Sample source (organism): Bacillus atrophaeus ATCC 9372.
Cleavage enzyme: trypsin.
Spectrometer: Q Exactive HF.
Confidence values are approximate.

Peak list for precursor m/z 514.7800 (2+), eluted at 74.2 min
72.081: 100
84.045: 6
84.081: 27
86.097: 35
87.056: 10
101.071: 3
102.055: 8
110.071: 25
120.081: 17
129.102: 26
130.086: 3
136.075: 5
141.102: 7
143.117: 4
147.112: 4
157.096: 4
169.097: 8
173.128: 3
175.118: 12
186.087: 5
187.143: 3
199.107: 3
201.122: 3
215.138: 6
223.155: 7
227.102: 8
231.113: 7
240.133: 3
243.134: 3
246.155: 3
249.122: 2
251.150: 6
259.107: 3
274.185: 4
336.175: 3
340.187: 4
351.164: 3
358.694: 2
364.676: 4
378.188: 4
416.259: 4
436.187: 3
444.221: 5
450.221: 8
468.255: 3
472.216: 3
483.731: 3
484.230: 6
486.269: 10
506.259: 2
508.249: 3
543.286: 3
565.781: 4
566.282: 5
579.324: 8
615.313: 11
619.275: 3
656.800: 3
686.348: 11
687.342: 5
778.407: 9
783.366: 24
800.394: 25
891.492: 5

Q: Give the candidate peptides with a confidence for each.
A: HLDFLEVR - 0.90

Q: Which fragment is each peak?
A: imm V (72.08), imm E-H2O (84.05), imm L/I (86.10), imm E (102.06), imm H (110.07), imm F (120.08), y1 (175.12), internal-LE-CO (215.14), a2 (223.16), internal-LE (243.13), b2 (251.15), y2 (274.19), b6 2+ (378.19), p-NH3 2+ (506.26), y6 (778.41), y7 (891.49)

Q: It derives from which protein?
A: Pullulanase (BATR1942_12770, A0ABM5M058), residues 630 to 637.

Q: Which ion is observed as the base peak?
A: The peak at m/z 72.081 is the ion imm V, which here means the immonium ion of valine.

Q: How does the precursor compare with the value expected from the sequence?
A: Using the theoretical m/z of 514.7798, one obtains an error of +0.4 ppm.

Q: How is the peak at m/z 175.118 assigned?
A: The peak at m/z 175.118 is the ion y1, which here means the last residue (R), charge 1+.